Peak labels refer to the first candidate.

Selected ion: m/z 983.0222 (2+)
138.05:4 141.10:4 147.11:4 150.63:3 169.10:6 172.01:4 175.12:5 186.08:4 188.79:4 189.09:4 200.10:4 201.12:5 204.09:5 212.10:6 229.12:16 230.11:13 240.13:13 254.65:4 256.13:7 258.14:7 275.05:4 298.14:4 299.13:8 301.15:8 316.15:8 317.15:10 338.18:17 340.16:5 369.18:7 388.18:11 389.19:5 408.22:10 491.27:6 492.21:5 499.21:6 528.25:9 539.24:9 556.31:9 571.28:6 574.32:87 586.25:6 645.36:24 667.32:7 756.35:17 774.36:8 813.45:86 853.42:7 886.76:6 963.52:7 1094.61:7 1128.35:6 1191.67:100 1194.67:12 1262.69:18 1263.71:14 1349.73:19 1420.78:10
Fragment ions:
- 1191.67: y12
- 574.32: y5
- 813.45: y8
- 645.36: y6
- 1349.73: y14
- 1262.69: y13
- 756.35: b8-H2O
- 229.12: b2
- 230.11: int TQ
- 240.13: int APA
- 388.18: int STQA
- 408.22: int PAPAA
- 1420.78: y15
- 317.15: int STQ
- 556.31: y5-H2O
- 774.36: b8
- 301.15: int TQA
- 316.15: b3
- 299.13: int STQ-H2O
- 963.52: y10-H2O
- 256.13: int SAP
- 258.14: y2-NH3
- 1094.61: y11
- 212.10: int TQ-H2O
- 169.10: int AP
- 491.27: y10^2+
- 201.12: a2
- 298.14: b3-H2O
- 200.10: int QA
- 189.09: int ST
- 141.10: int AP-CO
- 147.11: y1
Potential peptides:
- VESTQASAPIPAPAAPTTQK, 0.99
Mods: none
Theoretical neutral mass: 1964.0215 Da
Backbone bonds with an ion: 12 of 19
Measured neutral mass: 1964.030 Da
Order taken from the database: V1-E2, T4-Q5, P11-A12, P13-A14, P16-Q19

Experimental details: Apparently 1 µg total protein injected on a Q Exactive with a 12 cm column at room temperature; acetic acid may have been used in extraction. Cleavage enzyme: trypsin. Fragmentation by HCD.